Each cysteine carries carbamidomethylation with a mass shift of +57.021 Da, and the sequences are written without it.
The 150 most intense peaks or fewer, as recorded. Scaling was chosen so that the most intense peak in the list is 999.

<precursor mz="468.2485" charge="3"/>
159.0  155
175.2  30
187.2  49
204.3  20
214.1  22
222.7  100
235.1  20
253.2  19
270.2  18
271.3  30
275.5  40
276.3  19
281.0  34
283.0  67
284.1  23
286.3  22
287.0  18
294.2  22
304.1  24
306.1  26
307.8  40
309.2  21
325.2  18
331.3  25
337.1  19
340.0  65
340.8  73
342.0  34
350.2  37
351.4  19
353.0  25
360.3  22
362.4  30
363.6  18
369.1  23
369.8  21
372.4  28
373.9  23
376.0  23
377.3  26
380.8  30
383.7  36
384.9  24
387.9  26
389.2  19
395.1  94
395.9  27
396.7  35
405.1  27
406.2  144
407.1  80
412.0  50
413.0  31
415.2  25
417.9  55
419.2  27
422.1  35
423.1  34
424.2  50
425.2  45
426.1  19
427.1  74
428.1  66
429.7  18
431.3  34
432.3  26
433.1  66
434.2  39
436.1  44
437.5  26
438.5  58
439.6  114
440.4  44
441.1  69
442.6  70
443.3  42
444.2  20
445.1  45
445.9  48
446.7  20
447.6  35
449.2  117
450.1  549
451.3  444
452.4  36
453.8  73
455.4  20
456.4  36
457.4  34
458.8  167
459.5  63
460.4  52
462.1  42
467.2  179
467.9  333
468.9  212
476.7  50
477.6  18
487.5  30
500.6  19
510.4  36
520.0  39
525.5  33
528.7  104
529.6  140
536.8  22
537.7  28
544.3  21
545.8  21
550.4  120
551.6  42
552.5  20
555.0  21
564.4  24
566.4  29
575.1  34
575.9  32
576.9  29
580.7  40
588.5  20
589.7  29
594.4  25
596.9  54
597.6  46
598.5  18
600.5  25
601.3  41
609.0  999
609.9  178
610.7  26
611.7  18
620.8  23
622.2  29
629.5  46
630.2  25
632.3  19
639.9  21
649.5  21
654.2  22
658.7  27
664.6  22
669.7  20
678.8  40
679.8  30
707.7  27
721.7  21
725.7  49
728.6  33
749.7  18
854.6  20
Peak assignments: 159.0 is a2, 175.2 is y1, 187.2 is b2, 304.1 is y2, 439.6 is y10(3+), 528.7 is y8(2+), 550.4 is y4 or b9(2+), 609.0 is y9(2+)
Call: SVCHLQKVFER [0.99]
Mods: only the fixed ones
Theoretical neutral mass: 1401.7187 Da
Bonds covered: 5 of 10
Organism: Mus musculus

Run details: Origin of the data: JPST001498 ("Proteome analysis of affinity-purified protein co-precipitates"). Biological source: Mus musculus. Retrovirally transduced 3T3-L1 pre-adipocytes; tandem immunoprecipitation with anti-FLAG then anti-human JMJD1A antibodies; eluted proteins analysed by LC-MS/MS on an LTQ Orbitrap Elite with spectrum counting. Sample details: strain: 3T3-L1; material: pre-adipocyte cells; treatment: bait: FLAG-tagged human JMJD1A; extract: tandem affinity purification (anti-FLAG then anti-JMJD1A). Proteolysis was carried out with trypsin. The mass spectrometer was LTQ Orbitrap Elite. Fragments were measured at unit resolution, so match them within 0.5 m/z.